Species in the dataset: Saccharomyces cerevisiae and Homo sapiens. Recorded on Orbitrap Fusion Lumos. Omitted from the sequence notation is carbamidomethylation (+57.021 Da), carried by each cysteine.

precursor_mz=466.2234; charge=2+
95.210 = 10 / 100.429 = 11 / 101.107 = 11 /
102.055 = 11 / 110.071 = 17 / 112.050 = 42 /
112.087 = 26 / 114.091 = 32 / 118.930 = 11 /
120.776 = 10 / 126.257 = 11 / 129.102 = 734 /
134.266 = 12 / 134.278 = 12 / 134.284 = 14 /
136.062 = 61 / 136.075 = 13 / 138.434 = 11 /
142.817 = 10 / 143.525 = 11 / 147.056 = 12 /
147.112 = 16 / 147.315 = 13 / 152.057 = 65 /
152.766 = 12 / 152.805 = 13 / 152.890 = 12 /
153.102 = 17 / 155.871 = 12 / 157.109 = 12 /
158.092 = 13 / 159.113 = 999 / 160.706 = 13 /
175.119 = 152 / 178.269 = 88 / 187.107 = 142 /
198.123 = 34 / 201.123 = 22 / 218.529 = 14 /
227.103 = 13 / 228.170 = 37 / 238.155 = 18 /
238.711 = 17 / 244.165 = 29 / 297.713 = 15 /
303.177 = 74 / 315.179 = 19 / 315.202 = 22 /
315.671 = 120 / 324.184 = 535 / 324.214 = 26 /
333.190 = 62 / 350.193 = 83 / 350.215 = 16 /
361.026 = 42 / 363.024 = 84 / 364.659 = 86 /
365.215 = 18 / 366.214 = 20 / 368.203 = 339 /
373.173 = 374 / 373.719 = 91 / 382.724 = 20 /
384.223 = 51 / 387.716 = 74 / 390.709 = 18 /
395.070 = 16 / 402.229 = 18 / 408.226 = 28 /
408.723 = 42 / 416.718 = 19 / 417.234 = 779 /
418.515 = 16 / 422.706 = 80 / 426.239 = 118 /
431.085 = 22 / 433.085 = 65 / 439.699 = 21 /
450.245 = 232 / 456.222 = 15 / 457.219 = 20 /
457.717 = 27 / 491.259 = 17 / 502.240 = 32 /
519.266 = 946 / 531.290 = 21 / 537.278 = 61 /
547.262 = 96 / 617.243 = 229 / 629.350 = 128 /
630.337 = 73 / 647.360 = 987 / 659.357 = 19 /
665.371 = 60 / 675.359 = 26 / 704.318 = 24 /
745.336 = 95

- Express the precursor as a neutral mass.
  The value is 930.432 Da, the product of (m/z − 1.00728) and 2.

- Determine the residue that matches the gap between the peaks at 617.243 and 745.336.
  The gap equals 128.093 and corresponds to lysine (K), which has a residue mass of 128.095.

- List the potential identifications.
  SVKS[Phospho]FQR
Posterior probability: 99%
Lower-ranked matches: none found

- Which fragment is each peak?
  [(175.12, "y1"), (303.18, "y2"), (450.25, "y3"), (617.24, "y4"), (745.34, "y5"), (373.17, "y5++"), (422.71, "y6++"), (187.11, "b2"), (315.20, "b3"), (157.11, "y1-H2O"), (158.09, "y1-NH3"), (519.27, "y4-H3PO4"), (647.36, "y5-H3PO4"), (324.18, "y5-H3PO4++"), (364.66, "y5-NH3++"), (373.72, "y6-H3PO4++"), (384.22, "b4-H3PO4"), (531.29, "b5-H3PO4"), (159.11, "a2"), (417.23, "prec-H3PO4++"), (457.22, "prec-H2O++"), (228.17, "VK internal"), (101.11, "imm(K)"), (112.09, "imm(R-NH3)")]

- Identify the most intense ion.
  The peak at m/z 159.113 is the ion a2, which here means the first 2 residues (SV), charge 1+, minus CO.